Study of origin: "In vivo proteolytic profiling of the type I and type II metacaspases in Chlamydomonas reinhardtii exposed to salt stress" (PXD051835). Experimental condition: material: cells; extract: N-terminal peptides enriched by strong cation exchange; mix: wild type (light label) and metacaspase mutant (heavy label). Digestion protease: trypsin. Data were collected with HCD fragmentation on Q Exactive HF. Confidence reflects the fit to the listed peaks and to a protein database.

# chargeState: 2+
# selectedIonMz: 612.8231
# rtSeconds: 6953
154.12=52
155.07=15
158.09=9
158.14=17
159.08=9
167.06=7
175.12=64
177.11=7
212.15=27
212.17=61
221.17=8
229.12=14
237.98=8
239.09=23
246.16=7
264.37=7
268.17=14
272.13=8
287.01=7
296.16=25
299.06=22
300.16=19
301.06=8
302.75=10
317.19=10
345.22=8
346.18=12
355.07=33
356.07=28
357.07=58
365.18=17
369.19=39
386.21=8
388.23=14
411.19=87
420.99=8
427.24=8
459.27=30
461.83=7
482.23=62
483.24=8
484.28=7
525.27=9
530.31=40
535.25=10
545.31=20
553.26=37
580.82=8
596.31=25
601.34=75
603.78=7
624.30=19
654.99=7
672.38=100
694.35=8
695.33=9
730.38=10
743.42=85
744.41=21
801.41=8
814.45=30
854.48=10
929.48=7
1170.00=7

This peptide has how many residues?
It contains 14 residues.

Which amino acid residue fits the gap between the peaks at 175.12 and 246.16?
A gap of 71.04 fits alanine (A), residue mass 71.04.

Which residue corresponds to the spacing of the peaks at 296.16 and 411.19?
The residue matching the gap of 115.03 is aspartate (D), residue mass 115.03.

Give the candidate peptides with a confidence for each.
[Gln->pyro-Glu]-QALDAAAAAAAAAR
How sure: confident
Lower-ranked matches: n/a

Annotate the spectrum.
{"y1-NH3": 158.09, "y1": 175.12, "internal LD": 229.12, "y2": 246.16, "a3": 268.17, "b3": 296.16, "internal ALD": 300.16, "y3": 317.19, "y4": 388.23, "b4": 411.19, "y5": 459.27, "b5": 482.23, "a6": 525.27, "y6": 530.31, "b6-H2O": 535.25, "b6": 553.26, "y7": 601.34, "b7": 624.30, "y8": 672.38, "b8": 695.33, "y9": 743.42, "y10": 814.45, "y11": 929.48}

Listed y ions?
y1, y2, y3, y4, y5, y6, y7, y8, y9, y10 and y11.